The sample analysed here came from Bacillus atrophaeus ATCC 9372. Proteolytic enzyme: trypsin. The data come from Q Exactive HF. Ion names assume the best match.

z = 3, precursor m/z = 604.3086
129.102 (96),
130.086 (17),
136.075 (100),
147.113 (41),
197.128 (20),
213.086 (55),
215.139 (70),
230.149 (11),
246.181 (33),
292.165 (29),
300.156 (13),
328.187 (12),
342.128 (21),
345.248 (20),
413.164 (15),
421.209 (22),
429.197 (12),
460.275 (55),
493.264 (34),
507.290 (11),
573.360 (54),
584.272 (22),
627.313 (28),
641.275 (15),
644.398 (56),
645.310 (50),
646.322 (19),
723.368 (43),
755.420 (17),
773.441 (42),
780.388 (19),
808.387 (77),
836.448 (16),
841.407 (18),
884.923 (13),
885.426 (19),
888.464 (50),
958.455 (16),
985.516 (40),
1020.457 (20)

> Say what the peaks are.
129.10 -> y1-H2O | 130.09 -> y1-NH3 | 136.08 -> immonium Y | 147.11 -> y1 | 213.09 -> PD internal | 215.14 -> a2 | 246.18 -> y2 | 292.17 -> YK internal | 300.16 -> AID internal | 328.19 -> IDV internal | 342.13 -> PDE internal | 345.25 -> y3 | 413.16 -> PDEA internal | 421.21 -> YKE internal | 429.20 -> DEAI internal | 460.28 -> y4 | 493.26 -> y9++ | 573.36 -> y5 | 584.27 -> YKEY internal | 641.28 -> PDEAID internal | 644.40 -> y6 | 773.44 -> y7 | 808.39 -> b6-H2O | 888.46 -> y8 | 985.52 -> y9

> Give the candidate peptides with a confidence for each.
ELYKEYPDEAIDVVK (very strong, 99%)